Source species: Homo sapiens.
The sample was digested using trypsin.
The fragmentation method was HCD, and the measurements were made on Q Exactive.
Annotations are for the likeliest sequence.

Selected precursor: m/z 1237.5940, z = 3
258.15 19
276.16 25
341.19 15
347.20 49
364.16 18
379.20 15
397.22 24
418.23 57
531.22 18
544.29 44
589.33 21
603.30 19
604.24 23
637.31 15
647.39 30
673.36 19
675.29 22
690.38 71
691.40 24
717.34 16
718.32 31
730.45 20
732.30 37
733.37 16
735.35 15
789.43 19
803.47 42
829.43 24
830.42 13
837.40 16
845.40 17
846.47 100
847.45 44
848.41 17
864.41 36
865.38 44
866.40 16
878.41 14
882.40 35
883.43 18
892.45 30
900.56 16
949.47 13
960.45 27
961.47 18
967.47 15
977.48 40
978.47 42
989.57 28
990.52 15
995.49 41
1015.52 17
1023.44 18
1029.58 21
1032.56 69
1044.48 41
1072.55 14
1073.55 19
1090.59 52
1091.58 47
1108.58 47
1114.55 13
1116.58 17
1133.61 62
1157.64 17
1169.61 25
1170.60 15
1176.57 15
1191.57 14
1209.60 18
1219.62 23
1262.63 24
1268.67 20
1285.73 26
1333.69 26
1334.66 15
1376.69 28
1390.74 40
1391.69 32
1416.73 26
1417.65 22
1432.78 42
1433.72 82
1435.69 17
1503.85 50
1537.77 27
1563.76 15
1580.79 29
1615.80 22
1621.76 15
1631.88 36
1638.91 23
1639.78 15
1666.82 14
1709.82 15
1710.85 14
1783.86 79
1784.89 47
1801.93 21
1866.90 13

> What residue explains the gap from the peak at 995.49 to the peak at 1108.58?
The gap is 113.09, which matches leucine or isoleucine (L/I), residue mass 113.08.

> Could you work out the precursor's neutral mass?
3709.760 Da, found by subtracting 1.00728 from the m/z and multiplying the difference by 3.

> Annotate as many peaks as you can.
276.16  y2 +EK
347.20  y3 +A
418.23  y4 +A
589.33  y5 +K[+43.0058]
690.38  y6 +T
846.47  y8 +GV
1032.56  y9 +W
1133.61  y10 +T
1262.63  y11 +E
1376.69  y12 +N
1433.72  y13 +G
1580.79  y14 +F
1709.82  y15 +E
1783.86  y31^2
735.35  b7
882.40  b8 +F
995.49  b9 +L
1108.58  b10 +I
1209.60  b11 +T
258.15  y2-H2O
673.36  y6-NH3
829.43  y8-NH3
1015.52  y9-NH3
1116.58  y10-NH3
1563.76  y14-NH3
341.19  b4-H2O
718.32  b7-NH3
864.41  b8-H2O
865.38  b8-NH3
977.48  b9-H2O
978.47  b9-NH3
1621.76  b15-NH3

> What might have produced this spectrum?
  SGTIFDNFLITNDEAYAEEFGNETWGVTK[+43.0058]AAEK (fairly confident, 90%)

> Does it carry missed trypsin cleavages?
None present.

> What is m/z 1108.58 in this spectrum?
m/z 1108.58 is b10: the first 10 residues (SGTIFDNFLI), charge 1+.

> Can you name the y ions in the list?
y2, y3, y4, y5, y6, y8, y9, y10, y11, y12, y13, y14, y15 and y31.